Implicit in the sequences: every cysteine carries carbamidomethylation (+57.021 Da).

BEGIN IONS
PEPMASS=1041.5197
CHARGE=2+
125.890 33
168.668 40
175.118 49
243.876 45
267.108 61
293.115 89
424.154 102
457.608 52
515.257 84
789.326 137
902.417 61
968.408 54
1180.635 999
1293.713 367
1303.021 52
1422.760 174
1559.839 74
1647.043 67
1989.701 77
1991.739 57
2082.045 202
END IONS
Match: EYMVHELPQVLEVPQDR (near certain, 99%)
Theoretical neutral mass: 2081.0252 Da
Mass error: -0.2 ppm
Intensity explained: 83%
Cleavages seen: 8 of 16
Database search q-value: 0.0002
Source protein: Constitutive coactivator of PPAR-gamma-like protein 1 isoform X1 (LOC113502610, A0A7E5WH63)
Taxon: Trichoplusia ni
Measured neutral mass: 2081.025 Da
Order taken from the database: E1-Y2, P8-V13, P14-D16
Annotated peaks:
ion	m/z
y1	175.118
int HE	267.108
b2	293.115
b3	424.154
y4	515.257
b6	789.326
b7	902.417
y10	1180.635
y11	1293.713
y12	1422.760
y13	1559.839
precursor	2082.045

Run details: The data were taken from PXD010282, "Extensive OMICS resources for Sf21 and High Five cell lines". Species in the dataset: Spodoptera frugiperda and Trichoplusia ni. Conditions of this sample: strain: High Five; material: cells; extract: tryptic peptides, high pH reversed-phase prefractionated; method: MaxQuant Andromeda peak list, HCD FTMS. Proteins were subjected to digestion with trypsin. The peak lists were processed by MaxQuant, which moves fragments of known charge to their 1+ m/z.